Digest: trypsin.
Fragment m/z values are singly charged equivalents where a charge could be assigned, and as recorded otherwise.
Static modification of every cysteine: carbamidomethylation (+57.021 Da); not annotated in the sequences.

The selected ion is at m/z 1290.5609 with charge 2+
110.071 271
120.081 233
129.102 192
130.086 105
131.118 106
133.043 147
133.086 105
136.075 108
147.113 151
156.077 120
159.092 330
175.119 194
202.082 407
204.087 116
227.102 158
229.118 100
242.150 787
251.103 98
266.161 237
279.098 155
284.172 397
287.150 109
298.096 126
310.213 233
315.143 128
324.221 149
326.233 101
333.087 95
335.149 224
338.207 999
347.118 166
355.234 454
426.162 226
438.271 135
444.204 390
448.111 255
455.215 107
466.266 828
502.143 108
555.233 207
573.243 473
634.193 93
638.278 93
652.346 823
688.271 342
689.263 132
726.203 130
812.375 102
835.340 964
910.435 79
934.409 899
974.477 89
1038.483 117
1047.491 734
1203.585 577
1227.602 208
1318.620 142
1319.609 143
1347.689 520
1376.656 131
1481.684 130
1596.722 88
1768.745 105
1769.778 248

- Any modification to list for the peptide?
  Yes, list cyclisation to pyroglutamate on the N-terminus.

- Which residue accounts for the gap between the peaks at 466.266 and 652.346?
  The spacing comes out at 186.080. That corresponds to tryptophan (W), residue mass 186.079.

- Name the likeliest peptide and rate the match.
  (pyro)-QLLQWCGDDYDGVIVFDECHK (confidence 0.99)

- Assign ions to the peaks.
  110.07	H immonium
120.08	F immonium
129.10	y1-H2O
130.09	y1-NH3
133.04	C(cam) immonium
136.08	Y immonium
147.11	y1
159.09	W immonium
242.15	int LQ
251.10	int DY-CO
266.16	y2-H2O
279.10	int DY
284.17	y2
287.15	int QW-CO
298.10	int CH
310.21	a3
315.14	int QW
333.09	int CGD
338.21	b3
347.12	int WC
355.23	int LLQ
438.27	a4
444.20	y3
448.11	int CGDD
466.27	b4
555.23	y4-H2O
573.24	y4
652.35	b5
688.27	y5
812.38	b6
835.34	y6
934.41	y7
1047.49	y8
1203.59	y10
1318.62	y11
1481.68	y12
1768.75	y15